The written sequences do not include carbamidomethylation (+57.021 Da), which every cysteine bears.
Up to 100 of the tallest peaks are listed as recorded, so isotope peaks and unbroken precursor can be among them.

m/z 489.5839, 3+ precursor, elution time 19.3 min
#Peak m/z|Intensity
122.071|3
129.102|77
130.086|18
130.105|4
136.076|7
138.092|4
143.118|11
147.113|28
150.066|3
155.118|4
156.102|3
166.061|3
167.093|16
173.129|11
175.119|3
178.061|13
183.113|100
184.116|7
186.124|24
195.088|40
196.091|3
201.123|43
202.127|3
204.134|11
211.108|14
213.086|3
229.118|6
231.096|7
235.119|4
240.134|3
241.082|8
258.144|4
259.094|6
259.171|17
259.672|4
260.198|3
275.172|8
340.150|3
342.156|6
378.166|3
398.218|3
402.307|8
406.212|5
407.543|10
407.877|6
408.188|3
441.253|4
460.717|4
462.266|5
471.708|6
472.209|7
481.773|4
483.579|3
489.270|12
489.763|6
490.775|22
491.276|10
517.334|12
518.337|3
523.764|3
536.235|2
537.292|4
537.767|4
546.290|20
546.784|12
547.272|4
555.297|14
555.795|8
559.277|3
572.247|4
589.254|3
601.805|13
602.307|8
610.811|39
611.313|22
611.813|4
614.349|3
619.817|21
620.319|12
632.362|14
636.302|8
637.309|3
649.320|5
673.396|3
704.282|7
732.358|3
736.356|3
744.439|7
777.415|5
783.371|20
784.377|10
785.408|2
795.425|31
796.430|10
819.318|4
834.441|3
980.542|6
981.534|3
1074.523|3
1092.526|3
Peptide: EVEEGKYDDK[Methyl]IK
Est. probability: 0.90
Competing matches: none
PTMs: methylation on K10 | Molecular formula: C64H103N15O24 | Error: -0.1 ppm | Backbone bonds with an ion: 10 of 11 | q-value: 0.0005 | Precursor neutral mass: 1465.730 Da | Order not shown by the fragments: E1-V2
Ions assigned: 129.102: y1-H2O | 201.123: a2 | 610.811: y10-H2O(2+) | 795.425: y6 | 147.113: y1 | 611.313: y10-H2O(2+) iso1 | 619.817: y10(2+) | 546.290: y9-H2O(2+) | 130.086: y1-NH3 | 259.171: y4(2+) | 555.297: y9(2+) | 211.108: b2-H2O | 632.362: y5 | 620.319: y10(2+) iso1 | 546.784: y9-NH3(2+) | 517.334: y4 | 796.430: y6 iso1 | 555.795: y9(2+) iso1 | 402.307: y3 | 136.076: immonium Y | 229.118: b2 | 980.542: y8 | 777.415: y6-H2O | 462.266: y7(2+) | 259.672: y4(2+) iso1 | 611.813: y10-H2O(2+) iso2 | 130.105: y1-H2O iso1 | 481.773: y8-H2O(2+) | 202.127: a2 iso1 | 260.198: y2 | 340.150: b3-H2O | 614.349: y5-H2O | 483.579: parent-H2O(3+) | 398.218: y6(2+) | 518.337: y4 iso1 | 536.235: internal YDDK[Methyl]

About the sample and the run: Experimental condition: organism: Metallosphaera javensis; material: whole cells; treatment: none (host monoculture). The proteins had been digested by trypsin. Precursors were fragmented using HCD; instrument: Orbitrap Exploris 480.